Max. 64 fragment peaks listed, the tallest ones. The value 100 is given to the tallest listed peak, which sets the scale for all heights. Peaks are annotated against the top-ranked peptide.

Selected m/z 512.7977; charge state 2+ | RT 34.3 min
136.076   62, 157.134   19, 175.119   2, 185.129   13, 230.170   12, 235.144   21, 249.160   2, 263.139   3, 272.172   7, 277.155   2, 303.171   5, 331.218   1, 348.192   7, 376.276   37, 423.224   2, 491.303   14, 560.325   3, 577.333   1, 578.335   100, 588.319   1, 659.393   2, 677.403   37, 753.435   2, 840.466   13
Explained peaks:
376.276,y1 +K[+229.1629]
491.303,y2 +D
578.335,y3 +S
677.403,y4 +V
840.466,y5 +Y
185.129,b2 +AL
348.192,b3 +Y
560.325,y3-H2O
659.393,y4-H2O
157.134,a2
235.144,YV-CO internal
249.160,LY-CO internal
263.139,YV internal
277.155,LY internal
136.076,Imm-Y
230.170,tag ion
Call: ALYVSDK[+229.1629]
P(correct): 99%
Other contenders: n/a
Formula: C44[13C]4H78N9[15N]O14
Calculated mass: 1023.5804 Da
Precursor error: +0.5 ppm
Explained intensity: 94%
From protein: Cytosolic 10-formyltetrahydrofolate dehydrogenase (Aldh1l1, Q8R0Y6)
Position in protein: 846-852
Organism: Mus musculus
Measured neutral mass: 1023.581 Da
Order taken from the database: A1-L2

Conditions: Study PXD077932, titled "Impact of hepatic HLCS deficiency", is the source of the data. The specimen is from Mus musculus. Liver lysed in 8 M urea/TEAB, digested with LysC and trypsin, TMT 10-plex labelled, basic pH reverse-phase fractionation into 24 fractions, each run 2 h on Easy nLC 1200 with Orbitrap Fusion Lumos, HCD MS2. Recorded for this sample: run type: fraction series; material: liver; genotype: Hlcs floxed; time: 24 h fasted; tmt mix: eGFP-injected control and iCre-injected Hlcs liver knockout; fraction: 19. Cleavage enzyme: trypsin. Acquired on Orbitrap Fusion Lumos with HCD.